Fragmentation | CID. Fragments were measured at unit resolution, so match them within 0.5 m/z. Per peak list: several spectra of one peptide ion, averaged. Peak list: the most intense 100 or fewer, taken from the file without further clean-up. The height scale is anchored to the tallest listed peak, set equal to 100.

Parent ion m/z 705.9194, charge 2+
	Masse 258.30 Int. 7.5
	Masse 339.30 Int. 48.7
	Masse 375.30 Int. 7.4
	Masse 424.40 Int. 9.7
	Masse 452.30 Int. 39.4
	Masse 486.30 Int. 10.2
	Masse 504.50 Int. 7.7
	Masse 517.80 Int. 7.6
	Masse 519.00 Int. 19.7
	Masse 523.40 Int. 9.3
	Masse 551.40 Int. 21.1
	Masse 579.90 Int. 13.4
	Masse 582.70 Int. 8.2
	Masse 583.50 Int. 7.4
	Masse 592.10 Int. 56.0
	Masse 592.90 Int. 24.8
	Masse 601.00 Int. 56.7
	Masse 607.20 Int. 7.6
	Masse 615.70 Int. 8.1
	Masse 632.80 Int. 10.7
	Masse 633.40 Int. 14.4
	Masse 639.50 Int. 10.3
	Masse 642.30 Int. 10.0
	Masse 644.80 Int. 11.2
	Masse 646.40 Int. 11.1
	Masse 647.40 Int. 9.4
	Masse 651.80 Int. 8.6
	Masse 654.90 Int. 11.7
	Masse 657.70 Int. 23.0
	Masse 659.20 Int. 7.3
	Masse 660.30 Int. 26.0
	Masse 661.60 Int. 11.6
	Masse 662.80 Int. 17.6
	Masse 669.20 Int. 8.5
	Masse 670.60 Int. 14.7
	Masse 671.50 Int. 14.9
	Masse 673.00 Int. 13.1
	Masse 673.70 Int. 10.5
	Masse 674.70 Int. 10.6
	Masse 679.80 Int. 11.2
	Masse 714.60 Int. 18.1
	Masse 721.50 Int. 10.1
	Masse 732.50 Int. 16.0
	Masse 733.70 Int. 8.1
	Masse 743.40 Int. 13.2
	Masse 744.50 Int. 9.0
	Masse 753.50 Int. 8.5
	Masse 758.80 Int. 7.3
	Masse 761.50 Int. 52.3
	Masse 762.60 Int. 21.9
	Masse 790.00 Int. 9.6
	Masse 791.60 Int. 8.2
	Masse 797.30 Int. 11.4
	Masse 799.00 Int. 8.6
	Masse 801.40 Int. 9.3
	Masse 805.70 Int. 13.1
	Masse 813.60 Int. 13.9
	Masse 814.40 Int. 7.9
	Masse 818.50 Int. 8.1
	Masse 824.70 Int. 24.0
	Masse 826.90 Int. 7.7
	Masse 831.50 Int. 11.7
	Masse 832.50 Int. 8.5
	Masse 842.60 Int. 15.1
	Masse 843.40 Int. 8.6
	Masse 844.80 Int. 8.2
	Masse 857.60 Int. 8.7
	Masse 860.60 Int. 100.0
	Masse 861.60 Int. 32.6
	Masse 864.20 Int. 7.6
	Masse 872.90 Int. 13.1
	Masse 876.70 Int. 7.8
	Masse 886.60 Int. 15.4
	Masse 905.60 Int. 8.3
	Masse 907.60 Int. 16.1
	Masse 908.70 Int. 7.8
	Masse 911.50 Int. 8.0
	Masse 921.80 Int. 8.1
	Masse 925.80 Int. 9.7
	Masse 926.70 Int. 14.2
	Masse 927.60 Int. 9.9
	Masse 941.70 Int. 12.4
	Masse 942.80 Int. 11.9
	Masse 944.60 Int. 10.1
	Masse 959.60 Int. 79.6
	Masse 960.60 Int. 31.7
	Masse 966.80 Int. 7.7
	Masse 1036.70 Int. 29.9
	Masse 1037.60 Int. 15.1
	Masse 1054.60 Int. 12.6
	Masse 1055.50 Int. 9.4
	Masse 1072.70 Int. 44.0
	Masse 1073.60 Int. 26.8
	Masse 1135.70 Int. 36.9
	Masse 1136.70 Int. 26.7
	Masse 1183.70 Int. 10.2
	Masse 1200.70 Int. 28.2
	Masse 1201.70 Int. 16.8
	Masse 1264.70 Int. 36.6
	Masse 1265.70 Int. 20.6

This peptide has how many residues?
Residues: 12.

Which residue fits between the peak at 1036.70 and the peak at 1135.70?
Observed difference: 99.00. Matching residue: valine (V). Residue mass: 99.07.

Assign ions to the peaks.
[(375.30, "y3 +VEK"), (504.50, "y4 +E"), (660.30, "y5 +R"), (761.50, "y6 +T"), (860.60, "y7 +V"), (959.60, "y8 +V"), (1072.70, "y9 +L"), (1200.70, "y10 +Q"), (601.00, "y10++"), (339.30, "b3 +PIQ"), (452.30, "b4 +L"), (551.40, "b5 +V"), (907.60, "b8 +VTR"), (1036.70, "b9 +E"), (1135.70, "b10 +V"), (1264.70, "b11 +E"), (258.30, "y2-H2O"), (486.30, "y4-H2O"), (743.40, "y6-H2O"), (1183.70, "y10-NH3"), (633.40, "b6-NH3"), (424.40, "a4"), (523.40, "a5"), (762.60, "y6 iso1"), (861.60, "y7 iso1"), (908.70, "b8 iso1"), (960.60, "y8 iso1"), (1037.60, "b9 iso1"), (1073.60, "y9 iso1"), (1136.70, "b10 iso1"), (1201.70, "y10 iso1"), (1265.70, "b11 iso1")]

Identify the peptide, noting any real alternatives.
* PIQLVVTREVEK, probability 99%